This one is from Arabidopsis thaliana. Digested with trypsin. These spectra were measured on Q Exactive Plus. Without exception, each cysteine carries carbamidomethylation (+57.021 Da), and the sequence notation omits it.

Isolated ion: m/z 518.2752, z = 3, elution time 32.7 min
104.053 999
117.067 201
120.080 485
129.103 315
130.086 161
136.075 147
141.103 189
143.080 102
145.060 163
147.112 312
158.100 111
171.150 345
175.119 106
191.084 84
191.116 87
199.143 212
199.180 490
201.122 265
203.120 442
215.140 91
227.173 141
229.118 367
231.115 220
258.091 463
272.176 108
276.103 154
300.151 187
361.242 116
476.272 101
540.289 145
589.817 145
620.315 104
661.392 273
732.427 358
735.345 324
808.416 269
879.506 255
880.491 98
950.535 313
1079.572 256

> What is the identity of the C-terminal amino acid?
That is lysine (K).

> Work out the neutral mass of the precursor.
1551.804 Da, where the mass equals 3 times (m/z − 1.00728).

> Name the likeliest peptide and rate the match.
{"GSMVVEAFAGKDTLK": 0.99}

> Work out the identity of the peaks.
m/z 104.053: imm. M
m/z 117.067: a2
m/z 120.080: imm. F
m/z 129.103: y1-H2O
m/z 130.086: y1-NH3
m/z 145.060: b2
m/z 147.112: y1
m/z 171.150: internal-VV-CO
m/z 199.143: internal-VV
m/z 201.122: internal-VE-CO
m/z 203.120: internal-MV-CO
m/z 215.140: internal-TL
m/z 229.118: internal-VE
m/z 231.115: internal-MV
m/z 258.091: b3-H2O
m/z 276.103: b3
m/z 361.242: y3
m/z 476.272: y4
m/z 540.289: y10++
m/z 589.817: y11++
m/z 661.392: y6
m/z 732.427: y7
m/z 879.506: y8
m/z 950.535: y9
m/z 1079.572: y10

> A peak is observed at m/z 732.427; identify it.
The peak at m/z 732.427 belongs to y7, i.e. the last 7 residues (AGKDTLK), charge 1+.

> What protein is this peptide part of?
Protein DUF642 L-GALACTONO-1,4-LACTONE-RESPONSIVE GENE 2 (DGR2, Q94F20), residues 295 to 309 (not unique: other genes encoding it, 3).